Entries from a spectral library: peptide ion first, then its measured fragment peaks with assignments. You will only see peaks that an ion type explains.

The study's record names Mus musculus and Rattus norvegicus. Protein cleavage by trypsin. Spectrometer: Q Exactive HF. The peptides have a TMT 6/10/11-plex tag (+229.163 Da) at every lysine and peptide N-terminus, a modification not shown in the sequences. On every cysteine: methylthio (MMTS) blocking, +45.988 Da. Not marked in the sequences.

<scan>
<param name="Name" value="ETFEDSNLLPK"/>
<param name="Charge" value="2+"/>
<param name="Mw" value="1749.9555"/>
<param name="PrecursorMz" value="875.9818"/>
<mzs>120.080 230.169 331.216 359.210 376.273 432.263 460.257 473.326 579.332 586.410 607.324 736.367 851.393 866.977 867.465 900.568 938.423 1052.468 1165.550 1278.635</mzs>
<intensities>65 999 338 328 315 54 147 934 43 102 54 122 417 67 219 145 43 162 257 401</intensities>
<ann>"imm(F)" "cleaved tag" "a1" "b1" "y1" "a2" "b2" "y2" "a3" "y3" "b3" "b4" "b5" "p-H2O++" "p-NH3++" "y6" "b6" "b7" "b8" "b9"</ann>
</scan>
Assignment confidence: high

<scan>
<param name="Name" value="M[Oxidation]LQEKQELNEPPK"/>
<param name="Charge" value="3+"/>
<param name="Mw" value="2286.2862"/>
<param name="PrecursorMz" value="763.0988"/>
<mzs>230.169 376.273 426.289 473.326 554.346 570.378 681.375 683.388 741.766 757.097 757.424 770.955 813.464 859.461 926.544 956.046 956.544</mzs>
<intensities>314 124 11 117 35 177 39 33 999 15 41 42 49 58 36 11 15</intensities>
<ann>"cleaved tag" "y1" "b2-CH4SO" "y2" "b3-CH4SO" "y3" "b7++" "b4-CH4SO" "p-CH4SO+++" "p-H2O+++" "p-NH3+++" "y9++" "y5" "b10++" "y6" "y12++" "y12++ isotope"</ann>
</scan>
Assignment confidence: high